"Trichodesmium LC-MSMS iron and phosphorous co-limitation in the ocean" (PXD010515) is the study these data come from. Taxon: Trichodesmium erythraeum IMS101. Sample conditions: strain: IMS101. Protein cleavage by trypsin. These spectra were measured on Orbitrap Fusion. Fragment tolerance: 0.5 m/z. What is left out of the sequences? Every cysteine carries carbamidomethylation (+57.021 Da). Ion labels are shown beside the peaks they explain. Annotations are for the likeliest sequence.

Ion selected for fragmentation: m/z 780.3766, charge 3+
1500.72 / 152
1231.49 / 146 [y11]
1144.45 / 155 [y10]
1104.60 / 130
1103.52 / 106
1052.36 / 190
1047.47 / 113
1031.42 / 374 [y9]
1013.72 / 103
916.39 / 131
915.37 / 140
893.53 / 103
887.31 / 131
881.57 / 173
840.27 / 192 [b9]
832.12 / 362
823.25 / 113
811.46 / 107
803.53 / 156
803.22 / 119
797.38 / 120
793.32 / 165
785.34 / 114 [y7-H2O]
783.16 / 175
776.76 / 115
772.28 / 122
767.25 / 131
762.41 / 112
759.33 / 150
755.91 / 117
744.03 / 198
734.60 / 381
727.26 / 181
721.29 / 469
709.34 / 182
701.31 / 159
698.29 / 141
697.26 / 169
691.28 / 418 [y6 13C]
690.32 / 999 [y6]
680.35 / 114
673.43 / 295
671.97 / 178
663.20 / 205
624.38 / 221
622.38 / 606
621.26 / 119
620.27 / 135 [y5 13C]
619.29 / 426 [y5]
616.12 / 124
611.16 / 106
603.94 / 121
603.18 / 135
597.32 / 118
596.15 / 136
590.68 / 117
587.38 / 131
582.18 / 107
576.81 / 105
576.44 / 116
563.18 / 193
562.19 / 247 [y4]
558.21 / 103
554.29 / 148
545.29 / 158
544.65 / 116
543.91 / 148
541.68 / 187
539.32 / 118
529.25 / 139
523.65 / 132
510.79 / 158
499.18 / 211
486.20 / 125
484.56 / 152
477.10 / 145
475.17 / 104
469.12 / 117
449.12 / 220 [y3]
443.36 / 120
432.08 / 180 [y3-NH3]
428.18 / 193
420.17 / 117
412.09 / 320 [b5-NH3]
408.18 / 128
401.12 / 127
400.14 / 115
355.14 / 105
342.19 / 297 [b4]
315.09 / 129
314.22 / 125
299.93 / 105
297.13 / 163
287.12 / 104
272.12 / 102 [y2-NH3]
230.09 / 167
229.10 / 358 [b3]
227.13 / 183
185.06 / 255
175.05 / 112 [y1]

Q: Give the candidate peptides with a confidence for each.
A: {"NGGISPEANPNGSLNNIAGICNR": "confident, 99%"}

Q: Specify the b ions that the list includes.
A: b3, b4 and b9.

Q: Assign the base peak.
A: The annotation at m/z 690.32 is y6, which stands for the last 6 residues (AGICNR), charge 1+.

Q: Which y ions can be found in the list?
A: y1, y3, y4, y5, y6, y9, y10 and y11.

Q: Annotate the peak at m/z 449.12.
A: The ion y3 accounts for m/z 449.12: the last 3 residues (CNR), charge 1+.